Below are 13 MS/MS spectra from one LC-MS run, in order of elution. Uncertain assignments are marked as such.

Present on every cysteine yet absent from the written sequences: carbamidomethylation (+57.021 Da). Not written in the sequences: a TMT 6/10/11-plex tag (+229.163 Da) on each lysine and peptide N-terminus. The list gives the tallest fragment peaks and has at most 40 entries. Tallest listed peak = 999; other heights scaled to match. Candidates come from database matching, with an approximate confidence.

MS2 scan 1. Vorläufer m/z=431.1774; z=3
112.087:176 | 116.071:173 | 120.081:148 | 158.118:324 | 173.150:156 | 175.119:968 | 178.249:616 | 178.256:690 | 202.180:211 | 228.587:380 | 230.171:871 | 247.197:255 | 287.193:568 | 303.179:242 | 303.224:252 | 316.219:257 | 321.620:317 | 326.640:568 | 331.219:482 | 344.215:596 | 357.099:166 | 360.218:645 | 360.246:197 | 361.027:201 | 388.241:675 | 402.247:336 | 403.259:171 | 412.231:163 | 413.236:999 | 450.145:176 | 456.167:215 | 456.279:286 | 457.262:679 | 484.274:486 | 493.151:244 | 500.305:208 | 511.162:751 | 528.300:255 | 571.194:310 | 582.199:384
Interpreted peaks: nothing assigned
Proposed sequence: not identified

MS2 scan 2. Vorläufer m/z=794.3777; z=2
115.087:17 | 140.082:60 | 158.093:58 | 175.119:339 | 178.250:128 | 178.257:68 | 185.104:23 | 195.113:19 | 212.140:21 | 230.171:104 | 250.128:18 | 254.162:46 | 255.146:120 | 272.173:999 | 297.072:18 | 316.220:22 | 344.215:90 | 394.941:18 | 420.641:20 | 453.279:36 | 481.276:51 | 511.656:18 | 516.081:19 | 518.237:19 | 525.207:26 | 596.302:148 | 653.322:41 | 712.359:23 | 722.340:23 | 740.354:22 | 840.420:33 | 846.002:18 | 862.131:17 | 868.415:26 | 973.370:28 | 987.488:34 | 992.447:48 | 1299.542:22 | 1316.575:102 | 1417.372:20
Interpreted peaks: {"272.173": "y2+", "175.119": "y1+", "596.302": "b3+", "255.146": "y2-NH3+", "230.171": "whole tag", "1316.575": "b10+", "344.215": "b1+", "158.093": "y1-NH3+", "481.276": "b2+", "992.447": "y9+", "254.162": "y2-H2O+", "653.322": "b4+", "453.279": "a2+", "840.420": "a6+", "868.415": "b6+", "712.359": "a5+", "722.340": "b5-H2O+", "740.354": "b5+", "1299.542": "b10-NH3+", "316.220": "a1+"}
Proposed sequence: NHDGSQFEGDPR
Posterior probability: 99%
Modified residues: only the fixed ones | Backbone bonds with an ion: 8 of 11 | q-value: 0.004 | Protein's organism: Desulfitobacterium hafniense | Order not fixed by the main ion series: F7-D10

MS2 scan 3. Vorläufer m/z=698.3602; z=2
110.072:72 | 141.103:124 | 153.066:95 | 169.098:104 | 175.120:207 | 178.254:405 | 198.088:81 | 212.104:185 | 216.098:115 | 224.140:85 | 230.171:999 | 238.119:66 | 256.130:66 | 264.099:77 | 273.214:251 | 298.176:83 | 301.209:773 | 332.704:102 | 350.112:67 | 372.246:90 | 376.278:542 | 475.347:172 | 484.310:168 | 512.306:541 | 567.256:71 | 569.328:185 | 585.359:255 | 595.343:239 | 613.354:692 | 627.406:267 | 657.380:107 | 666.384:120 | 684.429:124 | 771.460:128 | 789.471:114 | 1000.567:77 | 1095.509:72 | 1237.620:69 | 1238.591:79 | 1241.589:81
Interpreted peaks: {"230.171": "whole tag", "301.209": "b1+", "273.214": "a1+", "175.120": "y1+", "372.246": "b2+", "1095.509": "y9+", "567.256": "y4+"}
Proposed sequence: AALSQENYDR
Posterior probability: 60%

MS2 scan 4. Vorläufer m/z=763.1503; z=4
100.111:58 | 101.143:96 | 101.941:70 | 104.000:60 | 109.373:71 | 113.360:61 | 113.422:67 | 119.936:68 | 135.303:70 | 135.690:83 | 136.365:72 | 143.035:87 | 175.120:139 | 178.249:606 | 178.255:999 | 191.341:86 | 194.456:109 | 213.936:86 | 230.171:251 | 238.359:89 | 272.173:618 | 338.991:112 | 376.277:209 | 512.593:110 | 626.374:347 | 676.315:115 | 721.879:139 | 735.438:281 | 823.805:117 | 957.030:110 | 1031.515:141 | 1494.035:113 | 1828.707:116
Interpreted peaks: nothing assigned
Proposed sequence: not identified

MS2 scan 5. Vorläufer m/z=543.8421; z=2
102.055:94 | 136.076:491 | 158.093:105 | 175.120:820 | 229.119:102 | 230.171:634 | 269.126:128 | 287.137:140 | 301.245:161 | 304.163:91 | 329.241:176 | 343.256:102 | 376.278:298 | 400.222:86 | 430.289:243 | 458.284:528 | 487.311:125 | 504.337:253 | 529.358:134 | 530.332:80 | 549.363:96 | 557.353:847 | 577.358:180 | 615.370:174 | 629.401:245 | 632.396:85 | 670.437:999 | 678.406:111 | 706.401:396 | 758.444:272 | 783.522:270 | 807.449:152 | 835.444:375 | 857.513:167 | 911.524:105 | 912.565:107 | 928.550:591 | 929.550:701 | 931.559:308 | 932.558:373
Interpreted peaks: {"670.437": "b4+", "557.353": "b3+", "175.120": "y1+", "230.171": "whole tag", "458.284": "b2+", "758.444": "y6+", "783.522": "b5+", "629.401": "y5+", "430.289": "a2+", "329.241": "b1+", "301.245": "a1+", "287.137": "y2-NH3+", "529.358": "a3+", "912.565": "b6+", "158.093": "y1-NH3+", "229.119": "internal-EV", "102.055": "Imm-E", "304.163": "y2+", "400.222": "y3-NH3+", "530.332": "y4+"}
Proposed sequence: VEVLIER
Posterior probability: 95%
Modified residues: only the fixed ones | Backbone bonds with an ion: 6 of 6 | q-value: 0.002 | Protein's organism: Desulfitobacterium hafniense | Order not fixed by the main ion series: none

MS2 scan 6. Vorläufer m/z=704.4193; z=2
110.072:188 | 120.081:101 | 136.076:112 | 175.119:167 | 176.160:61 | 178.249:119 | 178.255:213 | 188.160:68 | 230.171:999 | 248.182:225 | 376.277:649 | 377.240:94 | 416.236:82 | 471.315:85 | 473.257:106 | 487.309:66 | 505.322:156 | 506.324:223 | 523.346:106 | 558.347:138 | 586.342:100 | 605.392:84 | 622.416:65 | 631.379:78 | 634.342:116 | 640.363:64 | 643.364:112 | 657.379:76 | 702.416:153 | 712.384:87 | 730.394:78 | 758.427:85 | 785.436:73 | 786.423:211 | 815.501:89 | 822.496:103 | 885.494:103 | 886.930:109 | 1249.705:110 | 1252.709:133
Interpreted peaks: {"230.171": "whole tag", "376.277": "y1+", "558.347": "a4+", "822.496": "y5+", "120.081": "Imm-F", "586.342": "b4+", "416.236": "b2+"}
Proposed sequence: GEIGEFIGK
Posterior probability: 35%

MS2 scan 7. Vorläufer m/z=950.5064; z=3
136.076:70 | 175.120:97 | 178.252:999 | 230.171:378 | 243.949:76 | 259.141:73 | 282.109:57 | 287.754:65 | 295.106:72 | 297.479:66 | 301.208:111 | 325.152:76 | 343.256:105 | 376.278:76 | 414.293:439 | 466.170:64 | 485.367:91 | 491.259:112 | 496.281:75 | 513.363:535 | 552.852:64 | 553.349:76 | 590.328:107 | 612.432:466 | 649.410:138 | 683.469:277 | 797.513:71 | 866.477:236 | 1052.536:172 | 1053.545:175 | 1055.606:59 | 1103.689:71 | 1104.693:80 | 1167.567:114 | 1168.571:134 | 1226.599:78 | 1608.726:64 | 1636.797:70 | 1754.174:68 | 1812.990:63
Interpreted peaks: nothing assigned
Proposed sequence: not identified

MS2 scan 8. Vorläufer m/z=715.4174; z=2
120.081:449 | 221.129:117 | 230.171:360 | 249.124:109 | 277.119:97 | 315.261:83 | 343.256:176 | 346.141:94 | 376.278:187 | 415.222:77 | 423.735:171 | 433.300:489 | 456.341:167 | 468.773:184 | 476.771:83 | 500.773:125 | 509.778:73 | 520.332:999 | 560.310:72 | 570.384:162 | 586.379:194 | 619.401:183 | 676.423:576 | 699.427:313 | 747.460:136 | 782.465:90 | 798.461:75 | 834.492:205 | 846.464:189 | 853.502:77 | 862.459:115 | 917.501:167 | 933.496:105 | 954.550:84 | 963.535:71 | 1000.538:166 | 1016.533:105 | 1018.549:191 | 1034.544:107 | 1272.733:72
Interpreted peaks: {"230.171": "whole tag"}
Proposed sequence: TLIAQALGEER
Posterior probability: 60%

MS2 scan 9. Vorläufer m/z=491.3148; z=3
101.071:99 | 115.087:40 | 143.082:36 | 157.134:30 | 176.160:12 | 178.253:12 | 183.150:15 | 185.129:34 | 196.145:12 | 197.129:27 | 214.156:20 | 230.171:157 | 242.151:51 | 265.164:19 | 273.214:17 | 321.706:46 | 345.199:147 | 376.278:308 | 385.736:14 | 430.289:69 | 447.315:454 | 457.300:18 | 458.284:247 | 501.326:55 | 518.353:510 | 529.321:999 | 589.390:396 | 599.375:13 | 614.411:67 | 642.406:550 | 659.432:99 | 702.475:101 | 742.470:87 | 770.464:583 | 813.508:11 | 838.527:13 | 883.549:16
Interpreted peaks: {"529.321": "b3+", "770.464": "b5+", "642.406": "b4+", "518.353": "y3+", "447.315": "y2+", "589.390": "y4+", "376.278": "y1+", "458.284": "b2+", "230.171": "whole tag", "345.199": "b1+", "702.475": "y5+", "101.071": "Imm-Q", "742.470": "a5+", "430.289": "a2+", "614.411": "a4+", "501.326": "a3+", "242.151": "internal-LQ", "115.087": "internal-AA-CO", "143.082": "internal-AA", "185.129": "internal-IA", "157.134": "internal-IA-CO", "214.156": "internal-LQ-CO", "883.549": "b6+", "813.508": "y6-NH3+"}
Proposed sequence: DIALQIAAAK
Posterior probability: 90%
Modified residues: only the fixed ones | Backbone bonds with an ion: 9 of 9 | Order not fixed by the main ion series: none

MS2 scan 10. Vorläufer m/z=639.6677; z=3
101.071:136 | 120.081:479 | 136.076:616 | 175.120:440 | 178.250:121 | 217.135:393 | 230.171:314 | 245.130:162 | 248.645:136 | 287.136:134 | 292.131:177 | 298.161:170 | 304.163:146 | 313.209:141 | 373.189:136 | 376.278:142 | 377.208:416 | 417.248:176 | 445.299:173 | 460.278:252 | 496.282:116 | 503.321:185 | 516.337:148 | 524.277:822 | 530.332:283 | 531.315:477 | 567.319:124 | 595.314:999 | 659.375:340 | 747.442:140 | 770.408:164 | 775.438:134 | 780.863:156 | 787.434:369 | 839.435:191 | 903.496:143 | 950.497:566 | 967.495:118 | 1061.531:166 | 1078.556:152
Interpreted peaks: {"595.314": "b3+", "524.277": "b2+", "136.076": "Imm-Y", "950.497": "y7+", "120.081": "Imm-F", "531.315": "b3-CH4SO+", "175.120": "y1+", "377.208": "b1+", "217.135": "internal-PF-CO", "787.434": "y6+", "659.375": "y5+", "230.171": "whole tag", "530.332": "y4+", "460.278": "b2-CH4SO+", "839.435": "b5+", "292.131": "internal-QY", "417.248": "y3+", "1061.531": "y8-NH3+", "770.408": "y6-NH3+", "245.130": "internal-PF", "1078.556": "y8+", "304.163": "y2+", "903.496": "b6-CH4SO+", "373.189": "internal-PFQ", "101.071": "Imm-Q", "287.136": "y2-NH3+", "775.438": "b5-CH4SO+", "567.319": "a3+", "967.495": "b6+", "496.282": "a2+"}
Proposed sequence: M(ox)FAPFQYQELIER
Posterior probability: 99%
Modified residues: oxidation on M1 | Backbone bonds with an ion: 11 of 12 | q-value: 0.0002 | Protein's organism: Desulfitobacterium hafniense | Order not fixed by the main ion series: P4-F5

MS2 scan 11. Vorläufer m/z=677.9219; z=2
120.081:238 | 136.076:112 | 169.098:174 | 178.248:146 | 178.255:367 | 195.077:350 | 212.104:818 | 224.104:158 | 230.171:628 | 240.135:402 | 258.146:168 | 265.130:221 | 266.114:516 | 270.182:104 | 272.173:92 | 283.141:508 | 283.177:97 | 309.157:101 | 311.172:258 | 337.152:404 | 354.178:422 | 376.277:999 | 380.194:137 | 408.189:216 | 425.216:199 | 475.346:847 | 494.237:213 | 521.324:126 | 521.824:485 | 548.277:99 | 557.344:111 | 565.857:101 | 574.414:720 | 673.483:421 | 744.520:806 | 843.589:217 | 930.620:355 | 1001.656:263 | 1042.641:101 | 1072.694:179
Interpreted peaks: nothing assigned
Proposed sequence: no peptide assigned

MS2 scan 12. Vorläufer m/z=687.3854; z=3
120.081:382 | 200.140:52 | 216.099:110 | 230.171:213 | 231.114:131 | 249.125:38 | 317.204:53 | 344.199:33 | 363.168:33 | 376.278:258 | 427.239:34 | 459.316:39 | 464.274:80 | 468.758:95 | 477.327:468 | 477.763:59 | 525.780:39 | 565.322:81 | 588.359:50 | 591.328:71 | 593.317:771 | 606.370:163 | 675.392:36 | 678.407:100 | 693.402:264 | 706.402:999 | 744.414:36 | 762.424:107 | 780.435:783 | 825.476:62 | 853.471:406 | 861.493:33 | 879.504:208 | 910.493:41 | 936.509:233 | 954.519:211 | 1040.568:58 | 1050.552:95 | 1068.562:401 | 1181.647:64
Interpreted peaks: {"706.402": "b4+", "780.435": "y5+", "593.317": "b3+", "477.327": "y2+", "853.471": "b5+", "1068.562": "b7+", "120.081": "Imm-F", "693.402": "y4+", "376.278": "y1+", "936.509": "b6-H2O+", "230.171": "whole tag", "954.519": "b6+", "879.504": "y6+", "606.370": "y3+", "231.114": "internal-FT-H2O", "216.099": "internal-TN", "762.424": "y5-H2O+", "678.407": "a4+", "1050.552": "b7-H2O+", "565.322": "a3+", "464.274": "b2+", "1181.647": "b8+", "825.476": "a5+", "1040.568": "a7+", "317.204": "b1+", "588.359": "y3-H2O+", "459.316": "y2-H2O+", "249.125": "internal-FT", "675.392": "y4-H2O+", "363.168": "internal-FTN", "861.493": "y6-H2O+"}
Proposed sequence: SFEIFTNLVSSETK
Posterior probability: 99%
Modified residues: only the fixed ones | Backbone bonds with an ion: 13 of 13 | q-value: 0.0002 | Protein's organism: Desulfitobacterium hafniense | Order not fixed by the main ion series: none

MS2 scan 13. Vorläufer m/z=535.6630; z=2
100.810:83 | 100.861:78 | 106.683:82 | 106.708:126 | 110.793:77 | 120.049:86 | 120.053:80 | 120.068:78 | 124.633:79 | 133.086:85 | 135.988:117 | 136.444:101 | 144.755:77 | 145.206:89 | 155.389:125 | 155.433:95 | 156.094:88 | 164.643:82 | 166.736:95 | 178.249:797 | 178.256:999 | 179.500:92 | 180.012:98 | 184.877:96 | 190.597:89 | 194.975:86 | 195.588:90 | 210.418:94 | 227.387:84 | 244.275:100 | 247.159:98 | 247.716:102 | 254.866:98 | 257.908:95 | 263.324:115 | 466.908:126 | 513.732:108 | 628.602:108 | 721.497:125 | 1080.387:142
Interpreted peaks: nothing assigned
Proposed sequence: no peptide assigned

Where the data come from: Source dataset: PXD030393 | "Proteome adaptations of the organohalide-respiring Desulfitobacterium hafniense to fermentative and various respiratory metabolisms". Taxonomy: Desulfitobacterium hafniense DCB-2. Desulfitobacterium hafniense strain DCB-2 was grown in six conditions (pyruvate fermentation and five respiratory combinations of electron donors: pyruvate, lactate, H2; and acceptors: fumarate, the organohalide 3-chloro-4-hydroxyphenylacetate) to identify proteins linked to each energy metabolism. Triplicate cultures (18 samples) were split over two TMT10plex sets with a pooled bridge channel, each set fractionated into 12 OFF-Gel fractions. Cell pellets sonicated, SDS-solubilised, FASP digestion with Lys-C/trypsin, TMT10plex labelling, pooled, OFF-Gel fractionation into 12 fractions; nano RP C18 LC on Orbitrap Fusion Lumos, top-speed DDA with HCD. The proteins had been digested by trypsin. Instrument: Orbitrap Fusion Lumos (fragmentation by HCD).